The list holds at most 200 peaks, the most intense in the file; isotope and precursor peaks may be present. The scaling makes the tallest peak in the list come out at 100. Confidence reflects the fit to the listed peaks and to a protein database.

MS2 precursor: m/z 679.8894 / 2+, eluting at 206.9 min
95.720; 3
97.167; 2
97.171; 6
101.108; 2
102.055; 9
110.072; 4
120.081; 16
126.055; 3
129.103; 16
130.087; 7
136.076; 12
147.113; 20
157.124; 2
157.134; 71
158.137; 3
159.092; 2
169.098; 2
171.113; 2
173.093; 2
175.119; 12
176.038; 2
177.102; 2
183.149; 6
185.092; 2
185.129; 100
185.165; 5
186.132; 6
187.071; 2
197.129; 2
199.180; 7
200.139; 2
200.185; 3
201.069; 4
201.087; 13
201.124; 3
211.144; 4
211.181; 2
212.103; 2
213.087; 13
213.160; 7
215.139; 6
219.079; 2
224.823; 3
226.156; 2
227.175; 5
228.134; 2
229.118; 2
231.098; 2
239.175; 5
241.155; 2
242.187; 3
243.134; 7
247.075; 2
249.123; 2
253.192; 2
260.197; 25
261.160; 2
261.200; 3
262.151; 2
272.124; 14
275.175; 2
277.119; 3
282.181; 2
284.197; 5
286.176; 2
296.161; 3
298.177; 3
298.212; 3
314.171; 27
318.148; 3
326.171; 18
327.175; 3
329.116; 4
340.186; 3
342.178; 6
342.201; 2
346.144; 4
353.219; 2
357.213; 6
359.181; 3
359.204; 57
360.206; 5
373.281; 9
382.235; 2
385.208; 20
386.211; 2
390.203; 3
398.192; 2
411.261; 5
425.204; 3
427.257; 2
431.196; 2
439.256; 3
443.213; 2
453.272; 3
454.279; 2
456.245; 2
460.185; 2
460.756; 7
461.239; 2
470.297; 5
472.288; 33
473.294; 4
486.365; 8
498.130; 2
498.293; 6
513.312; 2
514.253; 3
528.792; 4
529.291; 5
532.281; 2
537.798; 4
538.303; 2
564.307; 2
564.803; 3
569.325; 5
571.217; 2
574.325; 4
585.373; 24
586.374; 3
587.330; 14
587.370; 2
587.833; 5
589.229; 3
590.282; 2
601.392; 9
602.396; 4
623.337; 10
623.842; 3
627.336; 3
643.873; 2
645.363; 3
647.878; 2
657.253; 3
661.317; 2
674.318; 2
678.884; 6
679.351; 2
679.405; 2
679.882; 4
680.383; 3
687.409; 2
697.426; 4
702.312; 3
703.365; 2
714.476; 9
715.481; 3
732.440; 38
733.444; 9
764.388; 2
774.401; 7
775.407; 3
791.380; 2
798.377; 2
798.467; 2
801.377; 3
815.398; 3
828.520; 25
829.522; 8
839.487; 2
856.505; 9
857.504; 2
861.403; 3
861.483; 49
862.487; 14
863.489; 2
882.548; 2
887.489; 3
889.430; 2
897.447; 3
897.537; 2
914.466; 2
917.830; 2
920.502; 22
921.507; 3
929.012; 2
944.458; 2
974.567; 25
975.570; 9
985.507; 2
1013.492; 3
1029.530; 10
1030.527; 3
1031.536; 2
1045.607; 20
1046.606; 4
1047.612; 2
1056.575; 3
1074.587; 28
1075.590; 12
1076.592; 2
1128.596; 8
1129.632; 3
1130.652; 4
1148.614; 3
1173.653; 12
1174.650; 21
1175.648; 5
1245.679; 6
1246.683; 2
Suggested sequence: LAEALEFLLPSR (0.99)
Intensity explained: 54%
Backbone bonds with an ion: 11 of 11
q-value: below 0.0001
Protein match: Ubiquitin conjugation factor E4 A (Ube4A, Q9U4F8)
Protein positions: 612-623
Species: Drosophila melanogaster
Neutral mass: 1357.764 Da
Interpreted peaks:
m/z 102.06: immonium E
m/z 120.08: immonium F
m/z 157.13: a2
m/z 158.14: a2+i
m/z 173.09: AE-CO internal
m/z 175.12: y1
m/z 183.15: LP-CO internal
m/z 185.09: PS internal
m/z 185.13: b2
m/z 186.13: b2+i
m/z 199.18: LL-CO internal
m/z 201.09: AE internal
m/z 211.14: LP internal
m/z 215.14: LE-CO internal
m/z 227.18: LL internal
m/z 243.13: LE internal
m/z 249.12: EF-CO internal
m/z 261.16: FL internal
m/z 262.15: y2
m/z 272.12: AEA internal
m/z 277.12: EF internal
m/z 286.18: a3
m/z 296.16: b3-H2O
m/z 298.18: LPS internal
m/z 314.17: b3
m/z 342.18: y3-NH3
m/z 357.21: a4
m/z 359.20: y3
m/z 360.21: y3+i
m/z 385.21: b4
m/z 386.21: b4+i
m/z 390.20: LEF internal
m/z 411.26: LLPS internal
m/z 443.21: EALE internal
m/z 454.28: y4-H2O
m/z 461.24: ALEF internal
m/z 470.30: a5
m/z 472.29: y4
m/z 473.29: y4+i
m/z 498.29: b5
m/z 585.37: y5
m/z 586.37: y5+i
m/z 627.34: b6
m/z 732.44: y6
m/z 733.44: y6+i
m/z 774.40: b7
m/z 775.41: b7+i
m/z 861.48: y7
m/z 862.49: y7+i
m/z 863.49: y7+2i
m/z 887.49: b8
m/z 974.57: y8
m/z 975.57: y8+i
m/z 1045.61: y9
m/z 1046.61: y9+i
m/z 1047.61: y9+2i
m/z 1174.65: y10
m/z 1175.65: y10+i
m/z 1245.68: y11
m/z 1246.68: y11+i

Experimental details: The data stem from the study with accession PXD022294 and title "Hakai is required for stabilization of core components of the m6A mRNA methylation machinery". Source organism: Drosophila melanogaster. Proteins were cut into peptides with trypsin. MS instrument: Q Exactive Plus | fragmentation: HCD.